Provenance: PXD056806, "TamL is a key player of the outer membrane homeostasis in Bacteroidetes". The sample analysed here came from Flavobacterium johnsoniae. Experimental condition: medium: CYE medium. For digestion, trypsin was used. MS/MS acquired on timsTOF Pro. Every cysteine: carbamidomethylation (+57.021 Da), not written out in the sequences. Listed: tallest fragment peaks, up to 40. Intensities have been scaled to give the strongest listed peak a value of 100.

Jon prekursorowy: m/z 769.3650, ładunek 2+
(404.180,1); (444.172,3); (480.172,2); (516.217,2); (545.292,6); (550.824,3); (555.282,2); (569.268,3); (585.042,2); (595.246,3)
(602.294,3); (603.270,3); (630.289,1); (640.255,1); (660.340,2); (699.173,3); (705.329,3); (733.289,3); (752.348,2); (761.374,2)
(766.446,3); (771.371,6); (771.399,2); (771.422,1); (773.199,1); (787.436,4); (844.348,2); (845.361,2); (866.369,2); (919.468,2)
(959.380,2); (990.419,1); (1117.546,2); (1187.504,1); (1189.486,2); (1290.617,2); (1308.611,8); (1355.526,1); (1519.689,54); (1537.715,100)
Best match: QTSSESMKNPDVSK
Estimated probability: 0.90
Elemental formula: C61H104N18O26S
Calculated mass: 1536.7090 Da
Bond coverage: 6 of 13
Source protein: AsmA protein (SAMN05444388_101386, A0A1M5GF48)
Position in protein: 822-835
Species: Flavobacterium johnsoniae
Residues the ladder does not order: E5-M7, K8-N9, P10-D11, V12-K14
Explained peaks: 1537.715 = precursor | 1308.611 = y12 | 545.292 = y5 | 787.436 = y7 | 603.270 = b11(2+) | 705.329 = y13(2+) | 602.294 = y11-H2O(2+) | 733.289 = b7-H2O | 1290.617 = y12-H2O | 404.180 = b4 | 1187.504 = b11-H2O